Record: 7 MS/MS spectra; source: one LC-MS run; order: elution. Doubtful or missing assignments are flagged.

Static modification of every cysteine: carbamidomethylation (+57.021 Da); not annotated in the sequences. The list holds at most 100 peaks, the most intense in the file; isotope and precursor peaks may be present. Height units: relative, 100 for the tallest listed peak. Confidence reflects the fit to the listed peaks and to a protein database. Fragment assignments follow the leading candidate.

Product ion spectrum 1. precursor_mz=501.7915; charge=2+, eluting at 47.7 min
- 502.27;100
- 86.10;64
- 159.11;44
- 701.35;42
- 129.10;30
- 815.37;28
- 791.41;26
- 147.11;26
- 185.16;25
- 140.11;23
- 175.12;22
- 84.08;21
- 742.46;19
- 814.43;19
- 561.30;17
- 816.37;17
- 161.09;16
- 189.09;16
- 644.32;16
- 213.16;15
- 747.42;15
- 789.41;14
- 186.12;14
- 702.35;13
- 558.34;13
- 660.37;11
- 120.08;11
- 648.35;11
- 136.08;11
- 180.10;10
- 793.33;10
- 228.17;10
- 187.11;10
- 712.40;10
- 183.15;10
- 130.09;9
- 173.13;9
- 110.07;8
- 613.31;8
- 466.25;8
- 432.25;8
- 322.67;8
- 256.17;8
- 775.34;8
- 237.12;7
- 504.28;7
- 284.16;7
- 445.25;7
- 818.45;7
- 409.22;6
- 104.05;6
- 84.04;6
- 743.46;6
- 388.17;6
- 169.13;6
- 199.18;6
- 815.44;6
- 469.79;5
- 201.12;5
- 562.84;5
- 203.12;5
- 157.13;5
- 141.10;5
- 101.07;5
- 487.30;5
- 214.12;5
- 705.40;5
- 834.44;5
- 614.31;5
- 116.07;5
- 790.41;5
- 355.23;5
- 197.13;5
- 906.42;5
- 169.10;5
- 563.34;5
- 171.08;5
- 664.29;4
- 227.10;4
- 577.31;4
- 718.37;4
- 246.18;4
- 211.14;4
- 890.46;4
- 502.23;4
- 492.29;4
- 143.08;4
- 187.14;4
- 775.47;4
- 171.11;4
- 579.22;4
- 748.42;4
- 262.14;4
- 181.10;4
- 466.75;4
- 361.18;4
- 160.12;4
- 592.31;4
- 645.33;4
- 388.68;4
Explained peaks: 84.04 imm Q-NH3; 86.10 imm L/I; 101.07 imm Q; 104.05 imm M; 175.12 y1; 197.13 b2-CH4SO; 445.25 b3; 469.79 p-CH4SO^2; 487.30 y4; 558.34 y5; 742.46 y6; 743.46 y6 M+1
Match: IM(ox)K(prop)AQALR [0.40]

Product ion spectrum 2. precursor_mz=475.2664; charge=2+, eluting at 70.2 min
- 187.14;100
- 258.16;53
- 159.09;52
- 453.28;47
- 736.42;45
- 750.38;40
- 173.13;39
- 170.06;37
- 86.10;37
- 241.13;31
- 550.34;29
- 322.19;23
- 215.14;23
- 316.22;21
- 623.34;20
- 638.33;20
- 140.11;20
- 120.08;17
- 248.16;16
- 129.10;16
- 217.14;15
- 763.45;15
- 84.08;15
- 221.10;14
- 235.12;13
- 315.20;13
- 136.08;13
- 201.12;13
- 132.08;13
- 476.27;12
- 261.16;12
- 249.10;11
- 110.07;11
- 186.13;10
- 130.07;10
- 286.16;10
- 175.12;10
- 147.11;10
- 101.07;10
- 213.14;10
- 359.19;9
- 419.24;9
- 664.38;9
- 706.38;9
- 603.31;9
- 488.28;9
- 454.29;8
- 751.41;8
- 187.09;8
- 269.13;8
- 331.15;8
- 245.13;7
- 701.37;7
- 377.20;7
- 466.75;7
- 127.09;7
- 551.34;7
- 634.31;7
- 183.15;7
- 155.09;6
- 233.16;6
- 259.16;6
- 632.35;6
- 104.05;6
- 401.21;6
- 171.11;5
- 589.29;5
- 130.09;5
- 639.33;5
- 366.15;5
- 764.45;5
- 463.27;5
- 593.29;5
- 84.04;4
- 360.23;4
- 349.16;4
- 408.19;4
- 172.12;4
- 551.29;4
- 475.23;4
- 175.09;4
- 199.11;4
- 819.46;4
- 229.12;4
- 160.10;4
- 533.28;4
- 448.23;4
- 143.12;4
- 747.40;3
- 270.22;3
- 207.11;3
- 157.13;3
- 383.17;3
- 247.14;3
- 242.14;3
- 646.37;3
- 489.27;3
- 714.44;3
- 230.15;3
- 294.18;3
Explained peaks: 86.10 imm L/I; 110.07 imm H; 159.09 imm W; 160.10 imm W M+1; 258.16 a2; 259.16 a2 M+1; 286.16 b2; 316.22 y2; 349.16 int NPH; 383.17 b3-NH3; 401.21 b6-NH3^2; 419.24 int PHK(prop); 448.23 int VNPH; 453.28 y3; 454.29 y3 M+1; 466.75 p-NH3^2; 533.28 int NPHK(prop); 550.34 y4; 551.34 y4 M+1; 634.31 b5; 664.38 y5; 763.45 y6; 764.45 y6 M+1
Match: WVNPHK(prop)L [0.90]
Elemental formula: C46H68N12O10
Taxon: Homo sapiens
Order taken from the database: K6-L7

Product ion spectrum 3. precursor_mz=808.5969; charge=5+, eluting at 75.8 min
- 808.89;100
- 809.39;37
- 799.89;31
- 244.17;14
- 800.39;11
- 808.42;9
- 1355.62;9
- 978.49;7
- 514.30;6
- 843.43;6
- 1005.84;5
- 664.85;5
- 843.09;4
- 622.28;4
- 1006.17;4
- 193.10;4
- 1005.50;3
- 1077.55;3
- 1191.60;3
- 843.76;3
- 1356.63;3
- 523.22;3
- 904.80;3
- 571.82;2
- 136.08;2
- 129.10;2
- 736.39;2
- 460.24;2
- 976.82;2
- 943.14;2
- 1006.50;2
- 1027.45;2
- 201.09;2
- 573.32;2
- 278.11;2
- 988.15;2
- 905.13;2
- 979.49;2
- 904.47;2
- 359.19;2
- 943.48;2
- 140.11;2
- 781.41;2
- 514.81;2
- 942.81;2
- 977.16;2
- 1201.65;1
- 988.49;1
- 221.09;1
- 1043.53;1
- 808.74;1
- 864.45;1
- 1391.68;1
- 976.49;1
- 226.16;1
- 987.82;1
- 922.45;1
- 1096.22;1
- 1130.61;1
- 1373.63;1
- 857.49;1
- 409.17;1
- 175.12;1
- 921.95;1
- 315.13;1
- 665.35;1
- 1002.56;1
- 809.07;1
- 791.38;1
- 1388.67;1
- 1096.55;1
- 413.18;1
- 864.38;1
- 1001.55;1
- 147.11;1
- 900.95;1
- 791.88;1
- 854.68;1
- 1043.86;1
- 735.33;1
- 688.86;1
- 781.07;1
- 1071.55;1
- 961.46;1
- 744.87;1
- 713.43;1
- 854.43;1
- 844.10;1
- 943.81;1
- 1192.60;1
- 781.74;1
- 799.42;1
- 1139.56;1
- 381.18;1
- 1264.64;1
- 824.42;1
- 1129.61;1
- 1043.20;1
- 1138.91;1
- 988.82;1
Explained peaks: 129.10 y1-H2O; 136.08 imm Y; 147.11 y1; 193.10 a2; 221.09 b2; 278.11 b3; 688.86 y13^2; 781.07 y22^3; 781.41 y22^3 M+1; 781.74 y22^3 M+2; 843.09 y24^3; 843.43 y24^3 M+1; 843.76 y24^3 M+2; 844.10 y24^3 M+3; 904.47 y25^3; 904.80 y25^3 M+1; 905.13 y25^3 M+2; 921.95 y17^2; 922.45 y17^2 M+1; 942.81 y26^3; 943.14 y26^3 M+1; 943.48 y26^3 M+2; 943.81 y26^3 M+3; 976.49 y27^3; 976.82 y27^3 M+1; 977.16 y27^3 M+2; 1005.50 y28^3; 1005.84 y28^3 M+1; 1006.17 y28^3 M+2; 1006.50 y28^3 M+3; 1043.20 y29^3; 1043.53 y29^3 M+1; 1043.86 y29^3 M+2
Match: GYGYGQGAGTLSTDK(prop)GESLGIKHEEAPGHRPTTNPNASK [0.35]

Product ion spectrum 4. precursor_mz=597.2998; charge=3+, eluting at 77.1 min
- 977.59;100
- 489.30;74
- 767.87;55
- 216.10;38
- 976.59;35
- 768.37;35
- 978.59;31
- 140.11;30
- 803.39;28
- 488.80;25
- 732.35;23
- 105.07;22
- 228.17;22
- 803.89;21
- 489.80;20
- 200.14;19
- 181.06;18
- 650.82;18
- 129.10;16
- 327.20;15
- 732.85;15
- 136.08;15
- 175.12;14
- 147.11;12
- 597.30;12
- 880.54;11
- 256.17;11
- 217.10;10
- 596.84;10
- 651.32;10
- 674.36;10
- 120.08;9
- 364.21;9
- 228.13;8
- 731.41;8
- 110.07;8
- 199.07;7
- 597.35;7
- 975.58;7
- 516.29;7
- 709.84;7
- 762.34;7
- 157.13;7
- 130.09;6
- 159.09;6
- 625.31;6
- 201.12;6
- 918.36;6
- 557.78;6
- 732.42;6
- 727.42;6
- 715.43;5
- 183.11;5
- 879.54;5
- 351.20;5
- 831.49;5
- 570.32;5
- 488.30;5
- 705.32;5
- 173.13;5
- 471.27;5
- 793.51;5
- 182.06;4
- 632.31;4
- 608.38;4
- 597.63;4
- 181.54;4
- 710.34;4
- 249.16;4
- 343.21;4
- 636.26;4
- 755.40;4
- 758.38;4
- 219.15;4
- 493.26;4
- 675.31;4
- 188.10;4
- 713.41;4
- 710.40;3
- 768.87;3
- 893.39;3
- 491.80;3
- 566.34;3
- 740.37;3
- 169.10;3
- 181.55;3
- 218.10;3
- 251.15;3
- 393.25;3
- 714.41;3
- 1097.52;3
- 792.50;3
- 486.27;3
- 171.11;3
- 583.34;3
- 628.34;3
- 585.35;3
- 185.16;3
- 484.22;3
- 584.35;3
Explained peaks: 136.08 imm Y; 157.13 a1; 159.09 imm W; 175.12 y1; 228.17 a2; 256.17 b2; 327.20 b3; 364.21 y6^2; 493.26 y8^2; 557.78 y9^2; 597.30 p^3; 597.63 p^3 M+1; 650.82 y10^2; 651.32 y10^2 M+1; 710.40 y6-NH3; 727.42 y6; 732.35 y11^2; 732.85 y11^2 M+1; 767.87 y12^2; 768.37 y12^2 M+1; 768.87 y12^2 M+2; 803.39 y13^2; 803.89 y13^2 M+1; 1097.52 y9-NH3
Match: K(prop)AAYWEEEPAEVRR [0.90]
Elemental formula: C80H120N22O25
Taxon: Homo sapiens
Order taken from the database: P9-R13

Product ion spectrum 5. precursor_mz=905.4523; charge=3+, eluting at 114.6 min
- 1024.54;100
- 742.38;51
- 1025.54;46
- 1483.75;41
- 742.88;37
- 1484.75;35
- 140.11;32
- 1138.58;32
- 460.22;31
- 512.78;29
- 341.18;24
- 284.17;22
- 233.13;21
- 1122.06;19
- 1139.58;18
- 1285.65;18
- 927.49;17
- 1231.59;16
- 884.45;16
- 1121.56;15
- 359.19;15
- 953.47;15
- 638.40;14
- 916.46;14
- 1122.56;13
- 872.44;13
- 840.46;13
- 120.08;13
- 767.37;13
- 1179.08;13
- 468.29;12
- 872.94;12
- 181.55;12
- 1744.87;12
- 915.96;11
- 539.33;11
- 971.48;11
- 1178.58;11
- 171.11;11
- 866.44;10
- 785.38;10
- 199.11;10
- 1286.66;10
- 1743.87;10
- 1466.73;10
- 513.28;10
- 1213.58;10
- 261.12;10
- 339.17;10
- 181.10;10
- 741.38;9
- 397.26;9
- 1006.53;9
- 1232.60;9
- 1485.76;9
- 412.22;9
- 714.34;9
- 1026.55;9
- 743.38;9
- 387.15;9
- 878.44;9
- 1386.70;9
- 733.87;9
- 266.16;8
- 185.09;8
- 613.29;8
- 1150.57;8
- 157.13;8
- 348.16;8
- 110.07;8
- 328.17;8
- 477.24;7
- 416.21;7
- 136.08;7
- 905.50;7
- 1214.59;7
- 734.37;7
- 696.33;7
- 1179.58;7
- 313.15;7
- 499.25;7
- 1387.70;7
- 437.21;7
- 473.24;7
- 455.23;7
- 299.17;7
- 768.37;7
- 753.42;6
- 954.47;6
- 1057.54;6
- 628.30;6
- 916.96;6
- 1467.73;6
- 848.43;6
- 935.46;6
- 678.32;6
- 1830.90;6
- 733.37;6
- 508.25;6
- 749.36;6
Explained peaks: 110.07 imm H; 120.08 imm F; 136.08 imm Y; 171.11 int AV; 181.10 int PT-H2O; 185.09 int SP; 199.11 int PT; 233.13 int PY-CO; 261.12 int PY; 266.16 y2-H2O; 284.17 y2; 299.17 int K(prop)GG; 313.15 int PGSA; 341.18 b3-H2O; 348.16 int SPY; 359.19 b3; 387.15 int PSSD; 397.26 y3; 412.22 y8-NH3^2; 416.21 b4; 455.23 b5-H2O; 460.22 int PTFN; 468.29 y4; 473.24 b5; 477.24 b11-H2O^2; 499.25 int PGSAVS; 512.78 y10^2; 513.28 y10^2 M+1; 539.33 y5; 638.40 y6; 696.33 b8-H2O; 714.34 b8; 733.37 y14-H2O^2; 733.87 y14-NH3^2; 734.37 y14-NH3^2 M+1; 742.38 y14^2; 742.88 y14^2 M+1; 743.38 y14^2 M+2; 753.42 y7; 767.37 b9-H2O; 768.37 b9-H2O M+1; 785.38 b9; 840.46 y8; 866.44 b10-H2O; 872.44 y16^2; 872.94 y16^2 M+1; 884.45 b10; 915.96 y17^2; 916.46 y17^2 M+1; 916.96 y17^2 M+2; 927.49 y9; 953.47 b11-H2O; 954.47 b11-H2O M+1; 971.48 b11; 1006.53 y10-H2O; 1024.54 y10; 1025.54 y10 M+1; 1026.55 y10 M+2; 1121.56 y22^2; 1122.06 y22^2 M+1; 1122.56 y22^2 M+2; 1138.58 y11; 1139.58 y11 M+1; 1178.58 y24^2; 1179.08 y24^2 M+1; 1179.58 y24^2 M+2; 1213.58 b13-H2O; 1214.59 b13-H2O M+1; 1231.59 b13; 1232.60 b13 M+1; 1285.65 y12; 1286.66 y12 M+1; 1386.70 y13; 1387.70 y13 M+1; 1466.73 y14-NH3; 1467.73 y14-NH3 M+1; 1483.75 y14; 1484.75 y14 M+1; 1485.76 y14 M+2; 1743.87 y16; 1744.87 y16 M+1; 1830.90 y17
Match: SSK(prop)GGPGSAVSPYPTFNPSSDVAALHK [0.80]

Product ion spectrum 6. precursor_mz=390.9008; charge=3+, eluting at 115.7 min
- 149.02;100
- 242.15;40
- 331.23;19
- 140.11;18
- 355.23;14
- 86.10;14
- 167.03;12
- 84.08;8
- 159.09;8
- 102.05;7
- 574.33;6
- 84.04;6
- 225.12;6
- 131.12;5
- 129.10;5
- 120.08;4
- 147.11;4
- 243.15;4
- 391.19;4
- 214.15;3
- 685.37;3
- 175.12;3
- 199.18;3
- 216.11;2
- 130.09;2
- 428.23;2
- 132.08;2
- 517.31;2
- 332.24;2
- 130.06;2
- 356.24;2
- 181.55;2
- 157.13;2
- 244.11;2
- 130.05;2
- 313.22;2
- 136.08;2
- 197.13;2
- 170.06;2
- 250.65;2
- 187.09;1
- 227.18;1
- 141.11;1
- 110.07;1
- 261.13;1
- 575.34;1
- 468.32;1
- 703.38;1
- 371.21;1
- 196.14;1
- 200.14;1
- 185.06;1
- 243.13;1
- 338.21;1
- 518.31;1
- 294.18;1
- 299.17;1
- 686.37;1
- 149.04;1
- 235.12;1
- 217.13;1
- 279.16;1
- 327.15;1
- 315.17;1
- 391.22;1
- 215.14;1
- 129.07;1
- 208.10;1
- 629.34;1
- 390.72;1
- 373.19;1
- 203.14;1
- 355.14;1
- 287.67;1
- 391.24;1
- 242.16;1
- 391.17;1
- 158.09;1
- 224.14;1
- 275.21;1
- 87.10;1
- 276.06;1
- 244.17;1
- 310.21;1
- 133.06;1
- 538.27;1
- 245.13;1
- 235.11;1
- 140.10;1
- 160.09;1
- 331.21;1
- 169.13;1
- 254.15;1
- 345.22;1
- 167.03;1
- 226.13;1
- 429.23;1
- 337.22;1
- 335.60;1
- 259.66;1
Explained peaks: 84.04 imm E-H2O; 84.08 imm K-NH3; 86.10 imm L/I; 87.10 imm L/I M+1; 102.05 imm E; 129.10 y1-H2O; 130.09 y1-NH3; 147.11 y1; 159.09 imm W; 160.09 imm W M+1; 214.15 a2; 224.14 b2-H2O; 225.12 b2-NH3; 226.13 b2-NH3 M+1; 242.15 b2; 243.15 b2 M+1; 250.65 y3-NH3^2; 279.16 y4-NH3^2; 287.67 y4^2; 313.22 y2-H2O; 331.23 y2; 332.24 y2 M+1; 337.22 b3-H2O; 338.21 b3-NH3; 355.23 b3; 356.24 b3 M+1; 428.23 int GWK(prop); 429.23 int GWK(prop) M+1; 468.32 b4; 517.31 y3; 518.31 y3 M+1; 574.33 y4; 575.34 y4 M+1; 685.37 y5-H2O; 686.37 y5-H2O M+1; 703.38 y5
Match: IQILEGWK(prop)K [0.90]
Elemental formula: C56H91N13O14
Taxon: Homo sapiens
Order taken from the database: I1-Q2

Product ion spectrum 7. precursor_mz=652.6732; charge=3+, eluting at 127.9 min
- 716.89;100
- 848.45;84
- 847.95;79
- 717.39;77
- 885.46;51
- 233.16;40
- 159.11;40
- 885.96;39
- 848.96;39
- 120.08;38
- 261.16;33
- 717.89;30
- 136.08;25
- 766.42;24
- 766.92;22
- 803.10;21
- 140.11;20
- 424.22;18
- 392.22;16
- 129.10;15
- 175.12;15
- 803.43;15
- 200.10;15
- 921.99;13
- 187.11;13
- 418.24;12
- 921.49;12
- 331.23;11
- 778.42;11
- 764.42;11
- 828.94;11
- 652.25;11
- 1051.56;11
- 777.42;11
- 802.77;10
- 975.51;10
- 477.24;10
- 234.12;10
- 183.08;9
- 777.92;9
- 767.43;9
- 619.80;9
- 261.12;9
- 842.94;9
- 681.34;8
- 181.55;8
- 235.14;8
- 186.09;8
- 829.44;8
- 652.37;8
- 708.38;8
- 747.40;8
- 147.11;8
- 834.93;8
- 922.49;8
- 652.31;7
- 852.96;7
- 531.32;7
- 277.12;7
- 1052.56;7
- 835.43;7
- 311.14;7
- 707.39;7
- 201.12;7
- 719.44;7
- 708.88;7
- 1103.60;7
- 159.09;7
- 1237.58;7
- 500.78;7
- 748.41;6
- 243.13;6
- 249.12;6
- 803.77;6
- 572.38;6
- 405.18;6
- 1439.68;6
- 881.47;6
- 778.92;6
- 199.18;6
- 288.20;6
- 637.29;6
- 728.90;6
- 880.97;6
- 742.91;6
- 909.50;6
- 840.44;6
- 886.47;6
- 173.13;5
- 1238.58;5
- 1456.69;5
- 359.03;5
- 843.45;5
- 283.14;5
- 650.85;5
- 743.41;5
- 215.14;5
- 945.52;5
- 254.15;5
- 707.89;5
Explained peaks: 120.08 imm F; 129.10 y1-H2O; 136.08 imm Y; 147.11 y1; 159.11 a2; 187.11 b2; 331.23 y2; 572.38 y4; 719.44 y5; 777.42 y12^2; 777.92 y12^2 M+1; 778.42 y12^2 M+2; 778.92 y12^2 M+3; 834.93 y13^2; 835.43 y13^2 M+1; 885.46 y14^2; 885.96 y14^2 M+1; 886.47 y14^2 M+2; 1237.58 b11; 1238.58 b11 M+1
Match: SVTDSIRDEYAFLQK(prop)K [0.90]
Elemental formula: C87H138N22O29
Taxon: Homo sapiens
Order taken from the database: S1-V2, S5-A11, L13-Q14

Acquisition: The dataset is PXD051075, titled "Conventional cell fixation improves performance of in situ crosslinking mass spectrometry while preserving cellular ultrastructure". The study covers Escherichia coli and Homo sapiens. Experimental condition: strain: A549; material: cells; treatment: no fixation; dose: 1 mM labeling reagent; time: 30 min labeling; medium: Ham's F-12K with 10% FBS. The peptides result from digestion with trypsin. Spectra were recorded on Orbitrap Eclipse using HCD fragmentation.